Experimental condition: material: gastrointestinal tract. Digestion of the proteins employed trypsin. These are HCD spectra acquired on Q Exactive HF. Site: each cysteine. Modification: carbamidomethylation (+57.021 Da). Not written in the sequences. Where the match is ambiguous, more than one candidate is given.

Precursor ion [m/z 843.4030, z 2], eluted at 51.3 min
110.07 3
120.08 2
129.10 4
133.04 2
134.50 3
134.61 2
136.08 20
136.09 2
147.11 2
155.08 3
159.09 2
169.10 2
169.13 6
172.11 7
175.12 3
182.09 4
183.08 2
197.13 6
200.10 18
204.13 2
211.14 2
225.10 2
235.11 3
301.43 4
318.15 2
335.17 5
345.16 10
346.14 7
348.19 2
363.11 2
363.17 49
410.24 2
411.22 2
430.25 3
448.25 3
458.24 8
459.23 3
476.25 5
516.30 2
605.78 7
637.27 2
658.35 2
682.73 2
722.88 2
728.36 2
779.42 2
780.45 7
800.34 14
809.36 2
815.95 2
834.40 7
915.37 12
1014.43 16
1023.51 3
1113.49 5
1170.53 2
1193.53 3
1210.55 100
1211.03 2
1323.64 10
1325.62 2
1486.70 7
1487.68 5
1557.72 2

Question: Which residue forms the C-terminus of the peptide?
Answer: Residue: arginine (R).

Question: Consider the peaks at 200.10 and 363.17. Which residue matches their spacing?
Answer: Between the peaks lies a gap of 163.07, matching tyrosine (Y), for which the residue mass is 163.06.

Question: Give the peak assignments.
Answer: 175.12 (y1 +R), 637.27 (y5), 800.34 (y6 +Y), 915.37 (y7 +D), 1014.43 (y8 +V), 1113.49 (y9 +V), 1210.55 (y10 +P), 605.78 (y10^2+), 1323.64 (y11 +L), 1486.70 (y12 +Y), 1557.72 (y13 +A), 200.10 (b2 +QA), 363.17 (b3 +Y), 476.25 (b4 +L), 1193.53 (y10-NH3), 182.09 (b2-H2O), 183.08 (b2-NH3), 345.16 (b3-H2O), 346.14 (b3-NH3), 458.24 (b4-H2O), 172.11 (a2), 335.17 (a3), 448.25 (a4), 834.40 (prec-H2O^2+), 169.13 (internal PV-CO), 197.13 (internal PV), 211.14 (internal LP), 235.11 (internal AY), 348.19 (internal AYL), 411.22 (internal PVVD), 133.04 (imm(C(cam))), 136.08 (imm(Y))

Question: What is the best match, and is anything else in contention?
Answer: QAYLPVVDYNTCSR [very strong, 99%]

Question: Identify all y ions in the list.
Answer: y1, y5, y6, y7, y8, y9, y10, y11, y12 and y13.

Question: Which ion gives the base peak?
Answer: m/z 1210.55: y10, the last 10 residues (PVVDYNTCSR), charge 1+.

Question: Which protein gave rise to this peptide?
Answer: pancreatic elastase (cela1.6, Q6AZC0), residues 176 to 189.